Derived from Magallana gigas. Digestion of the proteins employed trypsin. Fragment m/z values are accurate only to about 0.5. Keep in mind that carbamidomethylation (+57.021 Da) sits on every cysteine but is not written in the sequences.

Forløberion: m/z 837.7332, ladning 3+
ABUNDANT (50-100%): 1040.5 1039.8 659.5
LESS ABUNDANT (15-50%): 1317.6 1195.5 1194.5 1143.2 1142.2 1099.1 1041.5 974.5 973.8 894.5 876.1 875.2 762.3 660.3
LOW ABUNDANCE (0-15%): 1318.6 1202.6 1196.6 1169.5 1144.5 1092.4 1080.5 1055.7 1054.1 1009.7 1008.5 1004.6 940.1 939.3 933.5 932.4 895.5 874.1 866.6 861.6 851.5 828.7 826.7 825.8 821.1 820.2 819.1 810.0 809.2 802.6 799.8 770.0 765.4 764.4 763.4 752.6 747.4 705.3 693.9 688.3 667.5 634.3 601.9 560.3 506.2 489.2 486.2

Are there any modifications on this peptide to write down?
No, nothing to report.

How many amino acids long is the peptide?
23 residues.

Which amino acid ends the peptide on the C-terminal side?
The residue is arginine (R).

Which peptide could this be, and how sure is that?
TNHLVTVEGGWPQCGIGAEVCAR (99%)

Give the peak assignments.
601.9 (y11-H2O^2) | 634.3 (y5) | 659.5 (y12^2) | 688.3 (y6-NH3) | 705.3 (y6) | 747.4 (b7-H2O) | 752.6 (y13^2) | 762.3 (y7) | 763.4 (y7 isotope) | 765.4 (b7) | 809.2 (y15^2) | 819.1 (b15^2) | 874.1 (y16^2) | 894.5 (b8) | 895.5 (b8 isotope) | 932.4 (y9) | 939.3 (b18^2) | 973.8 (y18^2) | 1008.5 (b10) | 1080.5 (y20^2) | 1092.4 (y10) | 1194.5 (b11) | 1195.5 (b11 isotope) | 1202.6 (y11-H2O) | 1317.6 (y12) | 1318.6 (y12 isotope)